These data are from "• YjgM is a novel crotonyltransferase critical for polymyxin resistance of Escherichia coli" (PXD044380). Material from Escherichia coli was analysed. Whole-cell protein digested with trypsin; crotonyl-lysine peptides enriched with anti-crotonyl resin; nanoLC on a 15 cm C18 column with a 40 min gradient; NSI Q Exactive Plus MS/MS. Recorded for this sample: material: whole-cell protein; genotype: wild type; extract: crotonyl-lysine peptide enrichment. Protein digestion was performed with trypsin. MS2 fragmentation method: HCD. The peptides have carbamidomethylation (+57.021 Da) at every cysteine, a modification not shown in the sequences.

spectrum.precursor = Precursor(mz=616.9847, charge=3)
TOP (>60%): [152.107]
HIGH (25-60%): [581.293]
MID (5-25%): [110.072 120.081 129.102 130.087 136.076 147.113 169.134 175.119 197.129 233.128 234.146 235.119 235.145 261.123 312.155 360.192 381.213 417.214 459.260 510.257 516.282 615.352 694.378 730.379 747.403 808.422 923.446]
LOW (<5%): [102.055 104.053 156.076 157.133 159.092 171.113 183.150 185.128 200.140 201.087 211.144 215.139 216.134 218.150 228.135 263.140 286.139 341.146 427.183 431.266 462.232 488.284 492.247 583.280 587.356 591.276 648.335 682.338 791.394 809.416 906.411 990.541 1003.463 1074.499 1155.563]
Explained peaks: y1+ 147.11; y2+ 234.15; y3+ 381.21; y4+ 510.26; y5+ 581.29; y6+ 694.38; y7+ 808.42; y8+ 923.45; y8++ 462.23; b2+ 197.13; b3+ 360.19; b4+ 459.26; b5+ 516.28; b6+ 615.35; b7+ 730.38; b10+ 1155.56; y1-H2O+ 129.10; y1-NH3+ 130.09; y2-H2O+ 216.13; y4-H2O+ 492.25; y7-NH3+ 791.39; y8-NH3+ 906.41; a2+ 169.13; a4+ 431.27; a5+ 488.28; a6+ 587.36; int(LA-CO) 157.13; int(LA) 185.13; int(NL-CO) 200.14; int(AE) 201.09; int(NL) 228.14; int(PY-CO) 233.13; int(YV-CO) 235.15; int(PY) 261.12; int(YV) 263.14; int(DK[Crotonyl]) 312.16; int(PYVG) 417.21; int(DK[Crotonyl]D) 427.18; imm E 102.06; imm F 120.08; imm Y 136.08
Best hit: VPYVGVDK[Crotonyl]DNLAEFSK (prob. 0.99)
Formula: C85H129N19O27; Calculated mass: 1847.9305 Da; Precursor mass error: +0.9 ppm; Matched intensity: 62%; Stretches of unproven order: V1-P2